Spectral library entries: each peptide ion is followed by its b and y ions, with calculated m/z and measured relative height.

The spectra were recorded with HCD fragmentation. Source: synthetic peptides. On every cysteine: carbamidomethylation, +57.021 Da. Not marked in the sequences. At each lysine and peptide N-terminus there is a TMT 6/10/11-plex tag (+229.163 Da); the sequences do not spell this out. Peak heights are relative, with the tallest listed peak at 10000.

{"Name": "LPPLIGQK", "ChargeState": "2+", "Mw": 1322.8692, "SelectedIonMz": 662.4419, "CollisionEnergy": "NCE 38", "peaks": {"343.2543": [9102, "b(1)"], "376.2757": [1500, "y(1)"], "440.3070": [700, "b(2)"], "442.7920": [1801, "y(6) 2+"], "491.3184": [10000, "y(7) 2+"], "504.3343": [900, "y(2)"], "561.3558": [5098, "y(3)"], "650.4438": [400, "b(4)"], "674.4398": [2600, "y(4)"], "763.5280": [300, "b(5)"], "787.5239": [1100, "y(5)"], "884.5767": [2400, "y(6)"], "981.6295": [7402, "y(7)"]}}

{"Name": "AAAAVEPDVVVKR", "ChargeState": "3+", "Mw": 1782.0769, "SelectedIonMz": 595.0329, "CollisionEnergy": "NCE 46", "peaks": {"175.1190": [3601, "y(1)"], "266.6920": [100, "y(2) 2+"], "301.2073": [3101, "b(1)"], "316.2263": [300, "y(3) 2+"], "365.7605": [300, "y(4) 2+"], "372.2444": [3601, "b(2)"], "415.2947": [4099, "y(5) 2+"], "443.2816": [6699, "b(3)"], "514.3187": [10000, "b(4)"], "521.3345": [1400, "y(7) 2+"], "532.3768": [400, "y(2)"], "585.8558": [100, "y(8) 2+"], "613.3871": [3301, "b(5)"], "631.4453": [400, "y(3)"], "730.5137": [500, "y(4)"], "742.4297": [2300, "b(6)"], "829.5821": [1400, "y(5)"], "944.6090": [300, "y(6)"], "954.5094": [800, "b(8)"], "1041.6617": [1700, "y(7)"], "1053.5778": [100, "b(9)"], "1170.7043": [400, "y(8)"], "1269.7728": [200, "y(9)"], "1340.8099": [200, "y(10)"]}}

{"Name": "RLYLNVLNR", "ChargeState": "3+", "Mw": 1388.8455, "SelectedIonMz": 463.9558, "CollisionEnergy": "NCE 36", "peaks": {"175.1190": [4399, "y(1)"], "193.6393": [2200, "b(1) 2+"], "250.1813": [500, "b(2) 2+"], "289.1619": [2000, "y(2)"], "331.7130": [1200, "b(3) 2+"], "386.2713": [500, "b(1)"], "388.2550": [1000, "b(4) 2+"], "402.2459": [5098, "y(3)"], "445.2765": [10000, "b(5) 2+"], "494.8107": [4700, "b(6) 2+"], "499.3554": [400, "b(2)"], "501.3144": [3701, "y(4)"], "551.3527": [1300, "b(7) 2+"], "608.3742": [1600, "b(8) 2+"], "615.3573": [6699, "y(5)"], "662.4187": [800, "b(3)"], "728.4413": [2500, "y(6)"], "775.5027": [700, "b(4)"], "889.5457": [4199, "b(5)"], "891.5047": [1400, "y(7)"], "988.6141": [1000, "b(6)"], "1004.5887": [1400, "y(8)"]}}

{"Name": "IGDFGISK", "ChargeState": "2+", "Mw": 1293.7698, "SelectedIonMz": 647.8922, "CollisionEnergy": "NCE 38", "peaks": {"343.2543": [3501, "b(1)"], "376.2757": [3101, "y(1)"], "400.2757": [1000, "b(2)"], "463.3078": [3799, "y(2)"], "515.3027": [10000, "b(3)"], "576.3918": [1400, "y(3)"], "633.4133": [2700, "y(4)"], "662.3711": [1000, "b(4)"], "719.3926": [1801, "b(5)"], "780.4817": [5400, "y(5)"], "832.4766": [1200, "b(6)"], "895.5087": [500, "y(6)"], "919.5087": [800, "b(7)"], "952.5301": [3101, "y(7)"]}}

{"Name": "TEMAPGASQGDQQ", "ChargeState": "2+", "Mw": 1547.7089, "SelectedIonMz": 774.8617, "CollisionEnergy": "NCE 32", "peaks": {"147.0764": [1400, "y(1)"], "275.1350": [900, "y(2)"], "331.2179": [300, "b(1)"], "390.1619": [200, "y(3)"], "447.1834": [200, "y(4)"], "460.2605": [1300, "b(2)"], "575.2420": [400, "y(5)"], "591.3010": [3501, "b(3)"], "662.3381": [10000, "b(4)"], "759.3909": [200, "b(5)"], "816.4123": [2000, "b(6)"], "887.4494": [4500, "b(7)"], "958.4225": [400, "y(10)"], "974.4814": [2000, "b(8)"], "1102.5400": [1600, "b(9)"], "1159.5615": [600, "b(10)"], "1274.5884": [1600, "b(11)"], "1402.6470": [500, "b(12)"]}}

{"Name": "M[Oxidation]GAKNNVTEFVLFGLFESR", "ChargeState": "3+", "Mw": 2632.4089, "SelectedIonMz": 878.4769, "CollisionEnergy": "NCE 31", "peaks": {"175.1190": [2400, "y(1)"], "262.1510": [5698, "y(2)"], "377.2056": [800, "b(1)"], "391.1936": [600, "y(3)"], "431.7647": [600, "b(4) 2+"], "488.7861": [600, "b(5) 2+"], "538.2620": [700, "y(4)"], "545.8076": [3401, "b(6) 2+"], "595.3418": [4800, "b(7) 2+"], "645.8657": [2200, "b(8) 2+"], "651.3461": [800, "y(5)"], "708.3675": [4299, "y(6)"], "710.3870": [5698, "b(9) 2+"], "783.9211": [5498, "b(10) 2+"], "833.4554": [10000, "b(11) 2+"], "855.4359": [5801, "y(7)"], "889.9974": [5601, "b(12) 2+"], "963.5316": [2100, "b(13) 2+"], "968.5200": [5898, "y(8)"], "992.0424": [2200, "b(14) 2+"], "1048.5844": [1000, "b(15) 2+"], "1065.0833": [600, "y(16) 2+"], "1067.5884": [3000, "y(9)"], "1129.1125": [2900, "y(18) 2+"], "1186.6399": [1200, "b(17) 2+"], "1214.6569": [3601, "y(10)"], "1230.1559": [800, "b(18) 2+"], "1343.6995": [2300, "y(11)"], "1444.7471": [3701, "y(12)"], "1543.8156": [800, "y(13)"]}}

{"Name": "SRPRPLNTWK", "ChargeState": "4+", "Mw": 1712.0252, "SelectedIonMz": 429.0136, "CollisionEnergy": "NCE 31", "peaks": {"237.1553": [1700, "b(2) 2+"], "281.6812": [300, "y(2) 2+"], "312.8695": [100, "b(6) 3+"], "317.2022": [200, "b(1)"], "332.2050": [200, "y(3) 2+"], "350.8839": [1700, "b(7) 3+"], "376.2757": [10000, "y(1)"], "384.5664": [1400, "b(8) 3+"], "414.2503": [400, "y(8) 3+"], "446.5928": [1100, "b(9) 3+"], "468.8007": [300, "b(6) 2+"], "525.8221": [1700, "b(7) 2+"], "562.3550": [4199, "y(2)"], "576.3459": [1100, "b(8) 2+"], "620.8718": [1500, "y(8) 2+"], "663.4027": [700, "y(3)"], "777.4457": [200, "y(4)"]}}

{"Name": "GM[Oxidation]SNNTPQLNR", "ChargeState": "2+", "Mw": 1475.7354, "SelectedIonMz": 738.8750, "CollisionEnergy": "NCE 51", "peaks": {"175.1190": [10000, "y(1)"], "287.1917": [6201, "b(1)"], "289.1619": [2000, "y(2)"], "402.2459": [1500, "y(3)"], "434.2271": [700, "b(2)"], "521.2591": [200, "b(3)"], "530.3045": [400, "y(4)"], "627.3573": [7998, "y(5)"], "635.3020": [700, "b(4)"], "728.4050": [700, "y(6)"], "749.3450": [500, "b(5)"], "842.4479": [500, "y(7)"], "850.3926": [200, "b(6)"], "956.4908": [3201, "y(8)"], "1043.5228": [1100, "y(9)"]}}

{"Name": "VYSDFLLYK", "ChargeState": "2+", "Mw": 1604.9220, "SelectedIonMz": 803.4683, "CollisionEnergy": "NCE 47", "peaks": {"329.2386": [6201, "b(1)"], "376.2757": [3301, "y(1)"], "492.3019": [2000, "b(2)"], "539.3391": [2700, "y(2)"], "579.3340": [900, "b(3)"], "652.4232": [1100, "y(3)"], "694.3609": [10000, "b(4)"], "765.5072": [200, "y(4)"], "841.4293": [2300, "b(5)"], "912.5756": [200, "y(5)"], "954.5134": [700, "b(6)"], "1067.5974": [100, "b(7)"]}}

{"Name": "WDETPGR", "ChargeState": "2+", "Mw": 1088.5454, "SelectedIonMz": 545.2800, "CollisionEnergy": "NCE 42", "peaks": {"175.1190": [7725, "y(1)"], "232.1404": [594, "y(2)"], "329.1932": [5049, "y(3)"], "416.2495": [1980, "b(1)"], "430.2408": [2971, "y(4)"], "531.2765": [10000, "b(2)"], "559.2834": [3960, "y(5)"], "660.3190": [5146, "b(3)"], "674.3104": [1089, "y(6)"], "761.3668": [1287, "b(4)"]}}

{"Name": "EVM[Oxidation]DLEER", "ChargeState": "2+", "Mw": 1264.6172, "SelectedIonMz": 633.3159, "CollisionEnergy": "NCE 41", "peaks": {"175.1190": [7900, "y(1)"], "304.1616": [10000, "y(2)"], "359.2128": [5679, "b(1)"], "433.2041": [494, "y(3)"], "458.2812": [3086, "b(2)"], "546.2882": [8521, "y(4)"], "605.3166": [247, "b(3)"], "661.3151": [1111, "y(5)"], "720.3436": [2346, "b(4)"], "833.4276": [370, "b(5)"], "962.4702": [370, "b(6)"]}}